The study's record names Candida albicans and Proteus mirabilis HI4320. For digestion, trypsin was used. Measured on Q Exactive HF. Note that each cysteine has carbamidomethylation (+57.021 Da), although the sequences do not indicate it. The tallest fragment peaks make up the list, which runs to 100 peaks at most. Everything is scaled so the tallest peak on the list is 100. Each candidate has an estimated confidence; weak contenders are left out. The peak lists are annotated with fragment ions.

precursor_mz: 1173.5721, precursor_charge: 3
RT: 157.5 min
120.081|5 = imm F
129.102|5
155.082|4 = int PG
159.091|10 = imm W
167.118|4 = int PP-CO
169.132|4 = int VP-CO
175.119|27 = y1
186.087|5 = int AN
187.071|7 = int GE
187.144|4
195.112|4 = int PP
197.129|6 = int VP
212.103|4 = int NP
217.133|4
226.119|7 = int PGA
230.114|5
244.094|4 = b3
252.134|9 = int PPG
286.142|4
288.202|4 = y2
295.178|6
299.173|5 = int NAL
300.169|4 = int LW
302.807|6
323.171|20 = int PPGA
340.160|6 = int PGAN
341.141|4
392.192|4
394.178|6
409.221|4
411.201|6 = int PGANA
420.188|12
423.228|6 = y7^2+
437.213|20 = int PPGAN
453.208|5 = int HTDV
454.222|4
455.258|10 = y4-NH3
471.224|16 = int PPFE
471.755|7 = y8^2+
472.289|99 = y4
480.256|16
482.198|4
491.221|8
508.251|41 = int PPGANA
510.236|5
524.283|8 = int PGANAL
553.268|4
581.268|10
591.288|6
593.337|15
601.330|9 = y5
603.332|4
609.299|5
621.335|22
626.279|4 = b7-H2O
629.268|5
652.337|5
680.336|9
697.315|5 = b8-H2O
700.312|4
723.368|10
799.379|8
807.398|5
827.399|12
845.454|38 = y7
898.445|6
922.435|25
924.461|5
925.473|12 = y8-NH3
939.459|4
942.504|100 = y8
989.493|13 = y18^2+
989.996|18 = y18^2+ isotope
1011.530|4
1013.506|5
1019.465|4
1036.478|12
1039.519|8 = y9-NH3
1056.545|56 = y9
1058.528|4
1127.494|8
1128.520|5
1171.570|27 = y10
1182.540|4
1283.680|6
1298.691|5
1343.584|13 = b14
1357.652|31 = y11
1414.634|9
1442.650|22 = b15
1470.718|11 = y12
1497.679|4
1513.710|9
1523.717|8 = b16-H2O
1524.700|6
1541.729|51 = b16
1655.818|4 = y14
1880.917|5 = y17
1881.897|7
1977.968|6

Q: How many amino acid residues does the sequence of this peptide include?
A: It contains 34 residues.

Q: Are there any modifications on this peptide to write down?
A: No modifications to list.

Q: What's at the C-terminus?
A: The residue is arginine (R).

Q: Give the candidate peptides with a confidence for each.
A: GGEGETLAFAGHTDVVPPGANALWDNPPFEPSIR
Match confidence: confident
Other possibilities: none

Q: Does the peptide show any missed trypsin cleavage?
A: Missed cleavages: none.

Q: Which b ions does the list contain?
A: b3, b14, b15 and b16.

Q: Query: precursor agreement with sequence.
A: Error in ppm: +1.2 (calculated m/z 1173.5707).